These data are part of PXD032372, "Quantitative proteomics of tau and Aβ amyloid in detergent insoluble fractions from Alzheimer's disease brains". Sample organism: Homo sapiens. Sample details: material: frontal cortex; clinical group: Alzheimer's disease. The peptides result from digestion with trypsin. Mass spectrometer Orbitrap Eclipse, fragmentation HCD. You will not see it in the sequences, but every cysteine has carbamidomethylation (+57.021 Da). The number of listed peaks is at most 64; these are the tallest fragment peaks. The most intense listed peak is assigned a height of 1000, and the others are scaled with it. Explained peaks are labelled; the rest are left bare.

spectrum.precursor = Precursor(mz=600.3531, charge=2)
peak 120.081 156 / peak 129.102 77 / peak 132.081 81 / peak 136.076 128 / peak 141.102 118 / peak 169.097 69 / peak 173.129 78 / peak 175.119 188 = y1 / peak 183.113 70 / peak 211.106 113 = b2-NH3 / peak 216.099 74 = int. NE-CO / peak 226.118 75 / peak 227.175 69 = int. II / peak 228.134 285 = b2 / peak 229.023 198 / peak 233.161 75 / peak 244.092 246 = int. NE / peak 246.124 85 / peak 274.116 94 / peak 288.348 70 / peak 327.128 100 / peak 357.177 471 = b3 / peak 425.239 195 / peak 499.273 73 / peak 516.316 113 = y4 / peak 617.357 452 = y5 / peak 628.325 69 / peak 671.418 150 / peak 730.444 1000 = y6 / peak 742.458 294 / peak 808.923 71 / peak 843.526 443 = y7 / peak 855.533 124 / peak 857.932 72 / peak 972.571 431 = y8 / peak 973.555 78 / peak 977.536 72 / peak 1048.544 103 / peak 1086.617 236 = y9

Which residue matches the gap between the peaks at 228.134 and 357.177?
The gap amounts to 129.043; the matching residue is glutamate (E) at residue mass 129.043.

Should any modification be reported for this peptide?
No, none.

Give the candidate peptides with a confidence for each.
INEIITVLER
Confidence: 0.99

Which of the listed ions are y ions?
y1, y4, y5, y6, y7, y8 and y9.

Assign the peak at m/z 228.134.
m/z 228.134 represents b2, namely the first 2 residues (IN), charge 1+.

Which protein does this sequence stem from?
Nesprin-1 (SYNE1, Q8NF91), residues 834 to 843.

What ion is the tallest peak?
The ion y6 gives the peak at m/z 730.444; it corresponds to the last 6 residues (ITVLER), charge 1+.